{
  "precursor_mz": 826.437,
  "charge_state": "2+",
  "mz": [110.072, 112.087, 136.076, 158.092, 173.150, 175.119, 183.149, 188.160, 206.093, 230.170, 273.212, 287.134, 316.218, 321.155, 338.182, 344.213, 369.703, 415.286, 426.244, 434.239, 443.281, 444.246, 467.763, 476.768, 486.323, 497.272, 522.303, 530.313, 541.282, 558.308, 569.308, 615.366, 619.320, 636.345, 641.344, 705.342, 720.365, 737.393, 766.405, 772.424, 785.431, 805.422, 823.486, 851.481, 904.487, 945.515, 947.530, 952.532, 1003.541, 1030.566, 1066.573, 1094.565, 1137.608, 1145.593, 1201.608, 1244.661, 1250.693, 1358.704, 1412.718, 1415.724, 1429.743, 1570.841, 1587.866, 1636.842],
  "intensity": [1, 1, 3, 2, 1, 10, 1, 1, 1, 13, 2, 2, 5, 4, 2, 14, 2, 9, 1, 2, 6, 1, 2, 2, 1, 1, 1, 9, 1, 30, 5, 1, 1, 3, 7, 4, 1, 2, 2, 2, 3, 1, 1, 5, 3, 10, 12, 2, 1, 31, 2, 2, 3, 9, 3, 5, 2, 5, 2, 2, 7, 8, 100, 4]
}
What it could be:
* [TMT6plex]-NVDM[Oxidation]PITNALYR	secure
Formula: C69[13C]4H119N18[15N]O22S
Intensity explained: 55%
Backbone bonds with an ion: 10 of 11
From protein: Glycerol-3-phosphate dehydrogenase [NAD(P)+] (gpsA, P64190)
What each peak is:
175.12	y1
338.18	y2
522.30	y4
636.35	y5
737.39	y6
947.53	y8
1094.57	y9
344.21	b1
443.28	b2
558.31	b3
705.34	b4
1201.61	b9
158.09	y1-NH3
321.16	y2-NH3
434.24	y3-NH3
619.32	y5-NH3
720.37	y6-NH3
1030.57	y9-CH4SO
1145.59	y10-CH4SO
1244.66	y11-CH4SO
541.28	b3-NH3
641.34	b4-CH4SO
851.48	b6-CH4SO
952.53	b7-CH4SO
1066.57	b8-CH4SO
1137.61	b9-CH4SO
1250.69	b10-CH4SO
316.22	a1
415.29	a2
530.31	a3
287.13	internal TNA
497.27	internal PITNA
112.09	imm. R-NH3
136.08	imm. Y
230.17	intact tag

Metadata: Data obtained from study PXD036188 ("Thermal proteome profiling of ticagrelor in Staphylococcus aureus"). The origin of the sample is Staphylococcus aureus. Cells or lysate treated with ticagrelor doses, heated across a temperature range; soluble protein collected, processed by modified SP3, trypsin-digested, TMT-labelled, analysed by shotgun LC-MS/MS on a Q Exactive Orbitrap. The digestion used trypsin. The mass spectrometer was Q Exactive.